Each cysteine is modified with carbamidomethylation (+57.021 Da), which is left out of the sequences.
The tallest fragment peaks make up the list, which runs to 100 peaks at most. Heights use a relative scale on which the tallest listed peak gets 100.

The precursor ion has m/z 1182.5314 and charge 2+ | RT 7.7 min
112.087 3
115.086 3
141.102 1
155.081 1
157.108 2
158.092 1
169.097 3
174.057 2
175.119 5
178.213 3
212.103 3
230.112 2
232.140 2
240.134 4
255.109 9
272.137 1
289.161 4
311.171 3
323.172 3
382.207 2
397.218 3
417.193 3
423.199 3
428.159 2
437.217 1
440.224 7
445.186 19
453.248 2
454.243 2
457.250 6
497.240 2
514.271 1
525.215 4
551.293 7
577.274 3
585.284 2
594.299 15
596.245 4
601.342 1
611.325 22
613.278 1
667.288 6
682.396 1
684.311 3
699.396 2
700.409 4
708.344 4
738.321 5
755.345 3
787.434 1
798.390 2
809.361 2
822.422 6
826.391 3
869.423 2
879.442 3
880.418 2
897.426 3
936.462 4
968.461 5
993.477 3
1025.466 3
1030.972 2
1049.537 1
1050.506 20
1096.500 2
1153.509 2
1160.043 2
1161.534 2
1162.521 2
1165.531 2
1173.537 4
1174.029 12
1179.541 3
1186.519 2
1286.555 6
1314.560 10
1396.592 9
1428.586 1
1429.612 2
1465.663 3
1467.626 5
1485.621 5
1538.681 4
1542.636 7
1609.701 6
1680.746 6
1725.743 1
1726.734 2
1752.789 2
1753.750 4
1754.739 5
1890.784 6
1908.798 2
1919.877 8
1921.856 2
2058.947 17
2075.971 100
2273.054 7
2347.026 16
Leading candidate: [Acetyl]-MDRPAAAAAAGCEGGGGPNPGPAGGR (prob. 0.99)
Modifications: acetylation on the N-terminus
Calculated mass: 2363.0495 Da
Intensity explained: 82%
Backbone bonds with an ion: 22 of 25
Residues the ladder does not order: P4-A5, P18-N19, P22-A23
Matched peaks: Imm-R-NH3 = 112.09; int. PA-CO = 141.10; int. GP = 155.08; y1-H2O = 157.11; y1-NH3 = 158.09; int. PA = 169.10; b1 = 174.06; y1 = 175.12; int. PN = 212.10; y2 = 232.14; int. PAA = 240.13; y3-NH3 = 272.14; y3 = 289.16; int. PAAA = 311.17; int. PGPA = 323.17; int. PAAAA = 382.21; a3 = 417.19; b3-NH3 = 428.16; y5-NH3 = 440.22; b3 = 445.19; int. PAAAAA = 453.25; y5 = 457.25; y6-NH3 = 497.24; y6 = 514.27; b4-NH3 = 525.22; a5 = 585.28; y7-NH3 = 594.30; b5-NH3 = 596.25; y7 = 611.33; b5 = 613.28; b6-NH3 = 667.29; b6 = 684.31; y8-NH3 = 708.34; b7-NH3 = 738.32; b7 = 755.35; a8 = 798.39; b8-NH3 = 809.36; y9 = 822.42; b8 = 826.39; a9 = 869.42; y10 = 879.44; b9 = 897.43; y11 = 936.46; b10 = 968.46; y12 = 993.48; b11 = 1025.47; y13 = 1050.51; y14-H2O = 1161.53; y14-NH3 = 1162.52; parent-H2O^2+ = 1173.54; parent-NH3^2+ = 1174.03; y14 = 1179.54; a13 = 1286.56; b13 = 1314.56; y16 = 1396.59; b15 = 1428.59; y17 = 1467.63; b16 = 1485.62; y18 = 1538.68; b17 = 1542.64; y19 = 1609.70; y20 = 1680.75; a19 = 1725.74; a19 isotope = 1726.73; b19 = 1753.75; b19 isotope = 1754.74; b21-NH3 = 1890.78; y23 = 1919.88; y24-NH3 = 2058.95; y24 = 2075.97

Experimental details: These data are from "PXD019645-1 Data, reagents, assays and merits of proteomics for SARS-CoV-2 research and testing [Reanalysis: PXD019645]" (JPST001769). Peptides were produced with trypsin as the protease. Instrument: Orbitrap Fusion Lumos.